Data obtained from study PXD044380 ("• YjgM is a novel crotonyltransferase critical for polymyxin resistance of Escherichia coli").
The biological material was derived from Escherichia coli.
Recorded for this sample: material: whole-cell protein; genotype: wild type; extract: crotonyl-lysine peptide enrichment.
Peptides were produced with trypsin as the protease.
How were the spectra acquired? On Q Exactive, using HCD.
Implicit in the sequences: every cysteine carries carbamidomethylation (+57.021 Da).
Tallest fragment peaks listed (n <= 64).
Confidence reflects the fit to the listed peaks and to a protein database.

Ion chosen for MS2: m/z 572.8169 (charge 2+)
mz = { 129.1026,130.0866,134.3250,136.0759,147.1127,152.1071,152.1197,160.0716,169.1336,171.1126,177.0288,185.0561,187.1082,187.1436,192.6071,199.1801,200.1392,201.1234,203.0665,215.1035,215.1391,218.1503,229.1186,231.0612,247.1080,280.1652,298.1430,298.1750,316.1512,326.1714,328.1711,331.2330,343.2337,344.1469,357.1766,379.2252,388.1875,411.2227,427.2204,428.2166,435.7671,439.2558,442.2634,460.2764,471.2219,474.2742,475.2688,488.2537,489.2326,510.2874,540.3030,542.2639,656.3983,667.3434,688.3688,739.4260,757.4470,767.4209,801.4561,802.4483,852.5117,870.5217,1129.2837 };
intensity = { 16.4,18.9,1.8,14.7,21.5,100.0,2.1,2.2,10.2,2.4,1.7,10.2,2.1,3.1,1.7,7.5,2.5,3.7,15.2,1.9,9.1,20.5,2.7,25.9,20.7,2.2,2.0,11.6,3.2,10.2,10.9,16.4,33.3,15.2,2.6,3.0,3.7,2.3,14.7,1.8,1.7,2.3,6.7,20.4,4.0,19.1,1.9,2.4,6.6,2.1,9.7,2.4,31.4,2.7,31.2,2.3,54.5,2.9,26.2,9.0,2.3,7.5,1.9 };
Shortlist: {"[Gln->pyro-Glu]-QYLTK[Crotonyl]ELAK": 0.99}
Theoretical neutral mass: 1143.6176 Da; Error: +1.5 ppm; Explained intensity: 44%; Bonds covered: 7 of 8; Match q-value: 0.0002; Protein's organism: Escherichia coli
Fragment assignments:
| m/z | ion |
|---|---|
| 757.4470 | y6 |
| 656.3983 | y5 |
| 147.1127 | y1 |
| 247.1080 | a2 |
| 218.1503 | y2 |
| 460.2764 | y4 |
| 130.0866 | y1-NH3 |
| 129.1026 | y1-H2O |
| 331.2330 | y3 |
| 136.0759 | Imm-Y |
| 427.2204 | internal TK[Crotonyl]E |
| 540.3030 | internal LTK[Crotonyl]E |
| 870.5217 | y7 |
| 442.2634 | y4-H2O |
| 489.2326 | b4 |
| 471.2219 | b4-H2O |
| 388.1875 | b3 |
| 201.1234 | y2-NH3 |
| 379.2252 | y6²⁺ |
| 667.3434 | b5-H2O |
| 200.1392 | y2-H2O |
| 739.4260 | y6-H2O |
| 852.5117 | y7-H2O |
| 439.2558 | internal K[Crotonyl]EL |
| 435.7671 | y7²⁺ |